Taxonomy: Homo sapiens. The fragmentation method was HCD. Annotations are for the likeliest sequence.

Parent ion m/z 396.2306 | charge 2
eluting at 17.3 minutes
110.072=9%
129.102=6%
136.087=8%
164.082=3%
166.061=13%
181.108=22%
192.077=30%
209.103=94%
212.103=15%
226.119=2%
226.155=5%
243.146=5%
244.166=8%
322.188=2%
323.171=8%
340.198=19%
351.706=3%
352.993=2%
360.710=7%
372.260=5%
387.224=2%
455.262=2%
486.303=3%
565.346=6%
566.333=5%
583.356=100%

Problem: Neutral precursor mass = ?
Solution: 790.447 Da, which is the difference m/z − 1.00728 multiplied by 2.

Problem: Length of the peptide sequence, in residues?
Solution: 7 residues long.

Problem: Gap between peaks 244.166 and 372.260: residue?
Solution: Observed difference: 128.094. Matching residue: lysine (K). Residue mass: 128.095.

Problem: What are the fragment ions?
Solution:
244.166  y2 +PK
372.260  y3 +K
486.303  y4 +N
583.356  y5 +P
360.710  y6²⁺ +H
209.103  b2 +AH
129.102  y1-H2O
226.155  y2-H2O
566.333  y5-NH3
181.108  a2
387.224  precursor-H2O²⁺
212.103  internal-PN
243.146  internal-NK
340.198  internal-PNK
110.072  H immonium

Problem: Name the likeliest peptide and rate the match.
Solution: AHPNKPK
Confidence: 99%
Alternative assignments: nothing close

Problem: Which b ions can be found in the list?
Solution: b2.

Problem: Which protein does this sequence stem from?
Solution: Jupiter microtubule associated homolog 2 (JPT2, Q9H910), residues 106 to 112.